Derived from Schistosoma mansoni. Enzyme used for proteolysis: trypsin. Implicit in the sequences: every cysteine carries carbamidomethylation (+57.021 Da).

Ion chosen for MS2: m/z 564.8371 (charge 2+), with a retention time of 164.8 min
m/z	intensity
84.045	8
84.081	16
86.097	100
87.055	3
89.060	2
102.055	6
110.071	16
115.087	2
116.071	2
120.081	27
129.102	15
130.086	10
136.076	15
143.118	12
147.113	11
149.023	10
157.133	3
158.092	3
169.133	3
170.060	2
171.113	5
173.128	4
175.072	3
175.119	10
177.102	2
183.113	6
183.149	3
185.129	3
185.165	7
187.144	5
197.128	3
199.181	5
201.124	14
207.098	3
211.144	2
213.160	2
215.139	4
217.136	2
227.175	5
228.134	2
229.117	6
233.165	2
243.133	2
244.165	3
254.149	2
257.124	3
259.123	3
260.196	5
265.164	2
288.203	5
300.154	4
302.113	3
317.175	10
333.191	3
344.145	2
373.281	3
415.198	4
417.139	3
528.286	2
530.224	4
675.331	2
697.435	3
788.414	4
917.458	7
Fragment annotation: 147.113 [y1], 260.196 [y2], 373.281 [y3], 229.117 [b2], 344.145 [b3], 530.224 [b4], 129.102 [y1-H2O], 130.086 [y1-NH3], 201.124 [a2], 415.198 [DWL internal], 417.139 [DDW internal], 84.081 [Imm-K-NH3], 86.097 [Imm-L/I]
Top hit: LDDWLIILK
Certainty: very high, 99%
Monoisotopic mass: 1127.6590 Da; Mass error: +0.5 ppm; Intensity explained: 44%; Bond coverage: 6 of 8; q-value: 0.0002; Protein match: TIP41-like protein (G4VTL9); Protein's organism: Schistosoma mansoni; Order taken from the database: L1-D2